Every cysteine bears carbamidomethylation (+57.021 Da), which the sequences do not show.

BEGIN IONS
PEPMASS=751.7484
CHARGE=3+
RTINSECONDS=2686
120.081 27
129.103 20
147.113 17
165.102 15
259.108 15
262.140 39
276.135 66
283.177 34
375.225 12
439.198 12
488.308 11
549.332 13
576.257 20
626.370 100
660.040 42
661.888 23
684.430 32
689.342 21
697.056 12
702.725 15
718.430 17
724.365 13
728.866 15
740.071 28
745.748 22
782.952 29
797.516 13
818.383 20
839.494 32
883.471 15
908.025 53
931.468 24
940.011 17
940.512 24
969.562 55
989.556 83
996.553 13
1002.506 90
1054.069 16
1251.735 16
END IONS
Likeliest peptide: FQYHIEIAPGKGDLPVLIDK - 0.99
Precursor error: +1.3 ppm
Explained intensity: 94%
Order taken from the database: P9-G10, G12-D13, P15-V16
Identified fragments:
m/z 120.081: Imm-F
m/z 129.103: y_1-H2O
m/z 147.113: y_1
m/z 259.108: b_2-NH3
m/z 262.140: y_2
m/z 276.135: b_2
m/z 283.177: internal PGK
m/z 375.225: y_3
m/z 439.198: b_3
m/z 488.308: y_4
m/z 549.332: y_10++
m/z 576.257: b_4
m/z 626.370: y_12++
m/z 660.040: y_18+++
m/z 661.888: y_13++
m/z 684.430: y_6
m/z 689.342: b_5
m/z 702.725: y_19+++
m/z 718.430: y_14++
m/z 728.866: b_13++
m/z 745.748: precursor-H2O+++
m/z 782.952: y_15++
m/z 797.516: y_7
m/z 818.383: b_6
m/z 839.494: y_16++
m/z 883.471: b_16++
m/z 908.025: y_17++
m/z 931.468: b_7
m/z 940.011: b_17++
m/z 940.512: b_17++ 13C
m/z 969.562: y_9
m/z 989.556: y_18++
m/z 996.553: b_18++
m/z 1002.506: b_8
m/z 1054.069: b_19++
m/z 1251.735: y_12

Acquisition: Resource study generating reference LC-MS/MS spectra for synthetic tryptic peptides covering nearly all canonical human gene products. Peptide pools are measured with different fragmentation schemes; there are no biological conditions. The sample: run type: standard. Peptides were fragmented with HCD. The sample consists of synthetic peptides.